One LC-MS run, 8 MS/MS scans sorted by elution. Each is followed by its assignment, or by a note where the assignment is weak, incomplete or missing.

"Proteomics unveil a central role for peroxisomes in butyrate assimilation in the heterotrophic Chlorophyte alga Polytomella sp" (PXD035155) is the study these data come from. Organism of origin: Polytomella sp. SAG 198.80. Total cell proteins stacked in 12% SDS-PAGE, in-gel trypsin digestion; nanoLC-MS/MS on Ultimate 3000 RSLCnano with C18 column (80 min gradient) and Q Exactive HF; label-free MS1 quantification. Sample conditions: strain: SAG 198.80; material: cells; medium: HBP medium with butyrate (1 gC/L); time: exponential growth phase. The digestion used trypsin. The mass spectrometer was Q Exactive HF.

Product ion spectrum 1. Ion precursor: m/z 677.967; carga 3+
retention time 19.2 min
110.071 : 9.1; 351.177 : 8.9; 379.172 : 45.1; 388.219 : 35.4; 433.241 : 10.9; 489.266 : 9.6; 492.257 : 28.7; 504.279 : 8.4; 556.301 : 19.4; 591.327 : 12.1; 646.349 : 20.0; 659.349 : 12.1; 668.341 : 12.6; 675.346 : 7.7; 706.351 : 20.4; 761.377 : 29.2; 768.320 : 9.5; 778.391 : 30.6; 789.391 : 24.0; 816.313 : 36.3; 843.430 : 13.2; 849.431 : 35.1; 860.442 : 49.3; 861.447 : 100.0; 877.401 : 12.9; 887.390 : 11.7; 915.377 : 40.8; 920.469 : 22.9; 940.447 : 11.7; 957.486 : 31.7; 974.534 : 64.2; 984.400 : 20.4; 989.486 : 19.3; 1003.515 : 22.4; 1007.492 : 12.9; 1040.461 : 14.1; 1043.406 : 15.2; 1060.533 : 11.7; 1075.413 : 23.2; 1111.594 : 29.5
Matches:
- FTDEHGEVC(cam)PANWTP(ox)GAK (35%)
- another sequence or form (65%)
Neutral mass: 2030.879 Da
Fragment annotation: 110.07 -> imm H | 388.22 -> y4 | 489.27 -> y5 | 675.35 -> y6 | 789.39 -> y7 | 816.31 -> b7 | 860.44 -> y8 | 887.39 -> a8 | 915.38 -> b8 | 940.45 -> y9-17 | 957.49 -> y9 | 1075.41 -> b9

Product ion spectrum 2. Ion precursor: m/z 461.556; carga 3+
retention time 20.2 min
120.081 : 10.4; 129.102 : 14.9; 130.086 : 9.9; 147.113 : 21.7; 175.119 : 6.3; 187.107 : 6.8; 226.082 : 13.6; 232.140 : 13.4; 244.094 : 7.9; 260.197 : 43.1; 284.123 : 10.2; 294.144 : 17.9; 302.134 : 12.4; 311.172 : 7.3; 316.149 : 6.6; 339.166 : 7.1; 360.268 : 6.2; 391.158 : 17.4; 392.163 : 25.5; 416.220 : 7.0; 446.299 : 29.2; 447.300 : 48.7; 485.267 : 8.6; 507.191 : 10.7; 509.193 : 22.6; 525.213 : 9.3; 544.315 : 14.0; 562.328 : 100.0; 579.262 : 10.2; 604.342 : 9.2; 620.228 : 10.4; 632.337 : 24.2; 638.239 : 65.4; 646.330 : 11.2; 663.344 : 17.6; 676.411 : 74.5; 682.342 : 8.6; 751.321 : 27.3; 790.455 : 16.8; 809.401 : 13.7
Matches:
- KADGLFLEC(pam)C(cam)R (90%)
Cleavages seen: 5 of 10
Neutral mass: 1381.646 Da
Order not shown by the fragments: K1-L5, C9-C10
Fragment annotation: 120.08 -> imm F | 175.12 -> y1 | 244.09 -> internal-ADG | 485.27 -> b5 | 509.19 -> y3 | 604.34 -> a6 | 620.23 -> y4-18 | 632.34 -> b6 | 638.24 -> y4 | 751.32 -> y5

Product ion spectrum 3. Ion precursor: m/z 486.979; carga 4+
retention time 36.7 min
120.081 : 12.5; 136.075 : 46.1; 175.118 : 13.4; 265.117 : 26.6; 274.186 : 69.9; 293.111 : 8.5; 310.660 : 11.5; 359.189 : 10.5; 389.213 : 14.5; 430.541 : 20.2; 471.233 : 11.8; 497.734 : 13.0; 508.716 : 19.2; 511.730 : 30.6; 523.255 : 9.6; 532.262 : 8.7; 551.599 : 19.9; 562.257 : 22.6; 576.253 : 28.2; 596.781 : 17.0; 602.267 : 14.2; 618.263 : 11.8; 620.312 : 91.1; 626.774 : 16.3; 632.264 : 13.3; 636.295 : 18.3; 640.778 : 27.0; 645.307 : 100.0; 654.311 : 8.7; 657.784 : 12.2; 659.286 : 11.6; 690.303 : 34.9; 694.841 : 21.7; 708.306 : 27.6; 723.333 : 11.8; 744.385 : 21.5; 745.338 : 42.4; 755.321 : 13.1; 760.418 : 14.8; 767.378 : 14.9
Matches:
- YEYTVPAVPGAQEIDVR plus a calcium ion in place of two protons (+37.947 Da), site not determined (90%)
Neutral mass: 1943.887 Da
Fragment annotation: 136.08 -> imm Y | 175.12 -> y1 | 265.12 -> a2 | 274.19 -> y2 | 293.11 -> b2 | 389.21 -> y3 | 511.73 -> y9^2+ | 596.78 -> y11^2+ | 645.31 -> y12^2+ | 694.84 -> y13^2+

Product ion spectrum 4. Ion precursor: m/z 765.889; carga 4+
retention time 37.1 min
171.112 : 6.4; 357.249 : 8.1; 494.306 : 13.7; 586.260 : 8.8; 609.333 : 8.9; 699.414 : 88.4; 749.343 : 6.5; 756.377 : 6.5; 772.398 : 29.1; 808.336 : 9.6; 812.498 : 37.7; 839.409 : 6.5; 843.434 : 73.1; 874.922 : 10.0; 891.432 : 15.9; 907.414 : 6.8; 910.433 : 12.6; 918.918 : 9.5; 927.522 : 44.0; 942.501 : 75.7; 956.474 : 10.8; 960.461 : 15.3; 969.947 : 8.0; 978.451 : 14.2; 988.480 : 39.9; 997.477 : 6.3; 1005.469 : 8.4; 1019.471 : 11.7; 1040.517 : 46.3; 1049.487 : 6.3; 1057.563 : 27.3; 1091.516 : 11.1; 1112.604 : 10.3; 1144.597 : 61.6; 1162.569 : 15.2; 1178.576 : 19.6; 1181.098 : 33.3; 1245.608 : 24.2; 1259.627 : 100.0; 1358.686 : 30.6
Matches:
- IGTAEVESALVAHPQC(pam)AEAAVVAYDHPIK (30%)
- another sequence or form (70%)
Neutral mass: 3059.527 Da
Fragment annotation: 171.11 -> b2 | 357.25 -> y3 | 494.31 -> y4 | 609.33 -> y5 | 772.40 -> y6 | 839.41 -> b16^2+ | 843.43 -> y7 | 874.92 -> b17^2+ | 942.50 -> y8 | 960.46 -> y17^2+ | 1112.60 -> y10 | 1181.10 -> y22^2+ | 1245.61 -> y23^2+

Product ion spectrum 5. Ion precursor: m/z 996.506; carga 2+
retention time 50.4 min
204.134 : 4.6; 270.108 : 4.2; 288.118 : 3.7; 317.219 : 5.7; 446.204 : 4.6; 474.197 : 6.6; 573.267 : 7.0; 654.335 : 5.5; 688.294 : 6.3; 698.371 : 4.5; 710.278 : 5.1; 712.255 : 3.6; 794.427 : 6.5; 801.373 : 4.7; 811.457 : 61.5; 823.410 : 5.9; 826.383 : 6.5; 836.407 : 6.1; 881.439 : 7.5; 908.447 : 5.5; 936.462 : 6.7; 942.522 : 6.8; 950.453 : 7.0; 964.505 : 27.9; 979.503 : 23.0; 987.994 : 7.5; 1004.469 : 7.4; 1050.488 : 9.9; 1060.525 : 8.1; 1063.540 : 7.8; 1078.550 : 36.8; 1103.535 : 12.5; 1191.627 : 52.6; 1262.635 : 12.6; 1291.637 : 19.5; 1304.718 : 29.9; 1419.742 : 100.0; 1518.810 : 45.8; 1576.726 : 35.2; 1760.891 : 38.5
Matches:
- ASEWVDIINPATQEVLGK with a sodium ion in place of a proton (+21.982 Da) (unlocalised) (90%)
Neutral mass: 1990.997 Da
Fragment annotation: 204.13 -> y2 | 270.11 -> b3-18 | 288.12 -> b3 | 317.22 -> y3 | 446.20 -> a4 | 474.20 -> b4 | 573.27 -> b5 | 688.29 -> b6 | 801.37 -> b7 | 964.51 -> y9 | 987.99 -> parent-17^2+ | 1078.55 -> y10 | 1191.63 -> y11 | 1304.72 -> y12 | 1419.74 -> y13 | 1518.81 -> y14 | 1576.73 -> b14

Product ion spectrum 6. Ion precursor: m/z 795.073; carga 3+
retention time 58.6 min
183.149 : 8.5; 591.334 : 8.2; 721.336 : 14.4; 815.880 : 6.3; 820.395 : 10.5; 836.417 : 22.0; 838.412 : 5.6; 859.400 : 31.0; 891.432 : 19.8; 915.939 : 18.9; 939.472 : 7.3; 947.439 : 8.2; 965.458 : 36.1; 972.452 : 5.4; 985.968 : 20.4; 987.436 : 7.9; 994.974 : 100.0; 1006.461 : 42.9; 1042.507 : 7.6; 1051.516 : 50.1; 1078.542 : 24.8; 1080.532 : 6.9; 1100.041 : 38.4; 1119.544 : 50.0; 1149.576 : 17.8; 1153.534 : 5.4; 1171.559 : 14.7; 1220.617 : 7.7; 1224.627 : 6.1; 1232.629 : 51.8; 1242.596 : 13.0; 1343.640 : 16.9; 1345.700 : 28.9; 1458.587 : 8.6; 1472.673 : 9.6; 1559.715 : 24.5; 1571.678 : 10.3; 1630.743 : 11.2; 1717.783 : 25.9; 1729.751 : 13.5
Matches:
- ALPLGTLSASETAALENMTTELK with a sodium ion in place of a proton (+21.982 Da); the site is not settled (90%)
Neutral mass: 2382.197 Da
Fragment annotation: 591.33 -> y5 | 815.88 -> y15^2+ | 836.42 -> y7 | 859.40 -> y16^2+ | 915.94 -> y17^2+ | 985.97 -> y19-18^2+ | 987.44 -> y8 | 994.97 -> y19^2+ | 1042.51 -> y20-18^2+ | 1051.52 -> y20^2+ | 1100.04 -> y21^2+ | 1171.56 -> y10 | 1242.60 -> y11 | 1343.64 -> y12 | 1472.67 -> y13 | 1559.72 -> y14 | 1630.74 -> y15 | 1717.78 -> y16

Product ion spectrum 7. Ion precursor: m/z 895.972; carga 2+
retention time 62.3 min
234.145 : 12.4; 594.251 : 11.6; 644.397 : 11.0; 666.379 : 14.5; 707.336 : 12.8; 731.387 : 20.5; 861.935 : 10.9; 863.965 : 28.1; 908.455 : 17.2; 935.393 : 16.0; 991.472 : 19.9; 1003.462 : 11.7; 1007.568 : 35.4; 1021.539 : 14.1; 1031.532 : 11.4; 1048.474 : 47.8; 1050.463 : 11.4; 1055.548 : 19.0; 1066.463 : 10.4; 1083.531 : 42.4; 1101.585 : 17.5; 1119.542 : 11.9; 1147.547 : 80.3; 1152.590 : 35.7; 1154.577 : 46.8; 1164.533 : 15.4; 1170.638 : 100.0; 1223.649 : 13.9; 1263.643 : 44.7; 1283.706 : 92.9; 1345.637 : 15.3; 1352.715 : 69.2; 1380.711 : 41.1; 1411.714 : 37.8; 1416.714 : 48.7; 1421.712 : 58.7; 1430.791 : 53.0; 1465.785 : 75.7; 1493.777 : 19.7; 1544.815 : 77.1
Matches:
- M(ox)VNFLYEIVPTVLSK + a sodium ion in place of a proton (+21.982 Da) (site open) (90%)
Neutral mass: 1789.929 Da
Fragment annotation: 234.15 -> y2 | 644.40 -> y6 | 935.39 -> b7 | 1007.57 -> y9 | 1048.47 -> b8 | 1147.55 -> b9 | 1170.64 -> y10 | 1283.71 -> y11 | 1345.64 -> b11 | 1380.71 -> b12-64 | 1430.79 -> y12 | 1544.82 -> y13

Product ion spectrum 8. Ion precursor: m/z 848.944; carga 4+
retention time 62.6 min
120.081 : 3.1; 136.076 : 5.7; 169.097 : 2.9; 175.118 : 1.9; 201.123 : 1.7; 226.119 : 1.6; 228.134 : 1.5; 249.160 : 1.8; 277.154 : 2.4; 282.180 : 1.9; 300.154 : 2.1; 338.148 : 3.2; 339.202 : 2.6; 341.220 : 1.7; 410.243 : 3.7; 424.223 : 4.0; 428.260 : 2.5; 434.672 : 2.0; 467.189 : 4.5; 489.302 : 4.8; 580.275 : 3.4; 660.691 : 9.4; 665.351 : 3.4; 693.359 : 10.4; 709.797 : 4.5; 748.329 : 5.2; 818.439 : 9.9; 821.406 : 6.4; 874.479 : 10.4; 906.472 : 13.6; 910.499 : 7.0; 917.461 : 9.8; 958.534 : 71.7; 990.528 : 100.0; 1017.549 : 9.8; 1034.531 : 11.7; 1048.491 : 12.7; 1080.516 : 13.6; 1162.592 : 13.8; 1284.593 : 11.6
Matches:
- FW(kyn)ELLQTNTYIPALGALTGHQAVEM(ox)VTAGLK (40%)
- another sequence or form (60%)
Neutral mass: 3391.747 Da
Fragment annotation: 120.08 -> imm F | 136.08 -> imm Y | 169.10 -> internal-PA | 201.12 -> internal-VT | 249.16 -> internal-YI-28 | 277.15 -> internal-YI | 282.18 -> internal-IPA | 300.15 -> internal-AVE | 338.15 -> b2 | 339.20 -> internal-PALG | 467.19 -> b3 | 489.30 -> y5 | 580.28 -> b4 | 660.69 -> y20^3+ | 693.36 -> b5 | 821.41 -> b6 | 874.48 -> y18-64^2+ | 906.47 -> y18^2+ | 958.53 -> y20-64^2+ | 990.53 -> y20^2+ | 1034.53 -> y10 | 1162.59 -> y11